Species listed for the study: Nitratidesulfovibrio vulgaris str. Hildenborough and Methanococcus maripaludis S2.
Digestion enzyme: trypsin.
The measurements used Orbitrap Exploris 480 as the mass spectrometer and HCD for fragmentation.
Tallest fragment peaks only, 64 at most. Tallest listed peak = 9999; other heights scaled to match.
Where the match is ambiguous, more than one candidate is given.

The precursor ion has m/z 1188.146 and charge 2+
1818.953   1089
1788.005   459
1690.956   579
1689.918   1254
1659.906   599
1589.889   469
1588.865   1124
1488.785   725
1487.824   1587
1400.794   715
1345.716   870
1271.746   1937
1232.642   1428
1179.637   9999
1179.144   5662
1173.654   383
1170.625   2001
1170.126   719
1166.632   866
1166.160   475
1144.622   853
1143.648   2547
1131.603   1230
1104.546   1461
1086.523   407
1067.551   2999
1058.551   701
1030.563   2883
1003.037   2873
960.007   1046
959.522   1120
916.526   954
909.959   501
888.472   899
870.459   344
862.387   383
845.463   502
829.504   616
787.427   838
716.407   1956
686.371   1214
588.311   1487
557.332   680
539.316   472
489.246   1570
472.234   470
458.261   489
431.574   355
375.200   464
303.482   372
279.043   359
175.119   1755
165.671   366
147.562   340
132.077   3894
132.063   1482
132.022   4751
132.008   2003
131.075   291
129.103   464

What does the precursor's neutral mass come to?
The calculation (m/z − 1.00728) × 2 returns 2374.277 Da.

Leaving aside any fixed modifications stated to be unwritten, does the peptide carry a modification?
No modification to report.

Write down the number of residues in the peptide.
The peptide is 21 residues long.

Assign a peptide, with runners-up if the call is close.
* IKESVETTSEKINSIKVNAER, probability 99%

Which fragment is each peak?
y1 (175.119), y3 (375.200), b4 (458.261), y4 (489.246), b5-H2O (539.316), b5 (557.332), y5 (588.311), b6 (686.371), y6 (716.407), b7 (787.427), y7 (829.504), y15++ (845.463), b8-H2O (870.459), b8 (888.472), y8 (916.526), y17++ (959.522), y18++ (1003.037), y9 (1030.563), y19-H2O++ (1058.551), y19++ (1067.551), b10-H2O (1086.523), b10 (1104.546), y20++ (1131.603), y10 (1143.648), precursor-H2O++ (1179.144), precursor-NH3++ (1179.637), b11 (1232.642), y11 (1271.746), b12 (1345.716), y12 (1400.794), y13 (1487.824), y14 (1588.865), b15 (1659.906), y15 (1689.918), b16 (1788.005), y16 (1818.953)

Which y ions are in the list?
y1, y3, y4, y5, y6, y7, y8, y9, y10, y11, y12, y13, y14, y15, y16, y17, y18, y19 and y20.

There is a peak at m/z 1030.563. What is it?
That peak, m/z 1030.563, is y9: the last 9 residues (NSIKVNAER), charge 1+.

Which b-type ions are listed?
b4, b5, b6, b7, b8, b10, b11, b12, b15 and b16.